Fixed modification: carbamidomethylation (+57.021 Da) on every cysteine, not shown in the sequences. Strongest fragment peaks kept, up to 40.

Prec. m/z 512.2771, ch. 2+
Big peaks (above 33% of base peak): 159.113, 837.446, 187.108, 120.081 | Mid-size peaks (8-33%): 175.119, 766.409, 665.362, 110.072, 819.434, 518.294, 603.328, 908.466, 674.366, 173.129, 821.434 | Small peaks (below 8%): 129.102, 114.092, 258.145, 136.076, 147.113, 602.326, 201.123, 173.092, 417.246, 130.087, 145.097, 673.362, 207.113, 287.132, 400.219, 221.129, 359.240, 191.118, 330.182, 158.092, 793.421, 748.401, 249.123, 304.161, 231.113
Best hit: SVATFTLER (prob. 99%)
PTMs: none
Formula: C45H74N12O15
Matched intensity: 75%
Bonds covered: 7 of 8
Observed mass: 1022.540 Da
Order not fixed by the main ion series: S1-V2
Explained peaks:
175.119: y1+
304.161: y2+
417.246: y3+
518.294: y4+
665.362: y5+
766.409: y6+
837.446: y7+
187.108: b2+
258.145: b3+
158.092: y1-NH3+
287.132: y2-NH3+
400.219: y3-NH3+
748.401: y6-H2O+
819.434: y7-H2O+
159.113: a2+
145.097: internal AT-CO
173.092: internal AT
221.129: internal TF-CO
231.113: internal TF-H2O
249.123: internal TF
120.081: immonium F

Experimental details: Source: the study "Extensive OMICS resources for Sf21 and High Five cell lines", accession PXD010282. Species listed for the study: Spodoptera frugiperda and Trichoplusia ni. Sample details: strain: Sf21; material: cells; extract: tryptic peptides, high pH reversed-phase prefractionated; method: MaxQuant Andromeda peak list, HCD FTMS. Proteins were proteolysed with trypsin. The peak lists were processed by MaxQuant, which moves fragments of known charge to their 1+ m/z.